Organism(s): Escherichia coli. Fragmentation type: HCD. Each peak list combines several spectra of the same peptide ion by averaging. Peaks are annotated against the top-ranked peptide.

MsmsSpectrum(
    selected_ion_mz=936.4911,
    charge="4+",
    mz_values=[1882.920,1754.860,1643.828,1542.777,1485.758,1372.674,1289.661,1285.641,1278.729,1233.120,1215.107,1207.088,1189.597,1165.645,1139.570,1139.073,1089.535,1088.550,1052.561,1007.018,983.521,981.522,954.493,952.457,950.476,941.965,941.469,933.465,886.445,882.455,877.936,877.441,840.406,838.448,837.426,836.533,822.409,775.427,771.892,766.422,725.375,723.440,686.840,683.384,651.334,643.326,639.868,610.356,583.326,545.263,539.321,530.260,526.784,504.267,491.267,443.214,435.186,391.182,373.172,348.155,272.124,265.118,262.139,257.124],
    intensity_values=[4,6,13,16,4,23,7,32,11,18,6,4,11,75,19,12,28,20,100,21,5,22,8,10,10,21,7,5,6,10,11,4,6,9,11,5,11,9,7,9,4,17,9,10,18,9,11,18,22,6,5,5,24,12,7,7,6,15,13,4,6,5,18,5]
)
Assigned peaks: 257.124 int. QQ; 262.139 y2; 265.118 int. TY; 373.172 y3-H2O; 391.182 y3; 443.214 b4; 491.267 b9^2+; 504.267 y4; 526.784 b10^2+; 539.321 int. PKVDV; 545.263 y9^2+; 583.326 b11^2+; 610.356 int. PKVDVA; 639.868 b12^2+; 643.326 y11^2+; 651.334 y5; 683.384 b13^2+; 686.840 y12^2+; 771.892 y14^2+; 775.427 b15-H2O^2+; 822.409 y15^2+; 877.441 y16-H2O^2+; 877.936 y16-NH3^2+; 882.455 b8; 886.445 y16^2+; 941.469 y17-H2O^2+; 941.965 y17-NH3^2+; 950.476 y17^2+; 952.457 y8; 954.493 y26^3+; 981.522 b9; 1007.018 y18^2+; 1052.561 b10; 1088.550 y19^2+; 1139.073 y20^2+; 1139.570 y20^2+ M+1; 1165.645 b11; 1189.597 y21^2+; 1233.120 y22^2+; 1278.729 b12; 1285.641 y11; 1289.661 y23^2+; 1372.674 y12; 1485.758 y13; 1542.777 y14; 1643.828 y15; 1754.860 y16-NH3; 1882.920 y17-NH3
Candidates:
- VLDDPKVDVAIISTTYIQQTGLSPVHDSVFIEDK 99%
Modifications: none; Molecular formula: C168H268N40O56; Theoretical neutral mass: 3741.9353 Da; Backbone bonds with an ion: 23 of 33; From protein: Lipoprotein 28 (nlpA, P04846)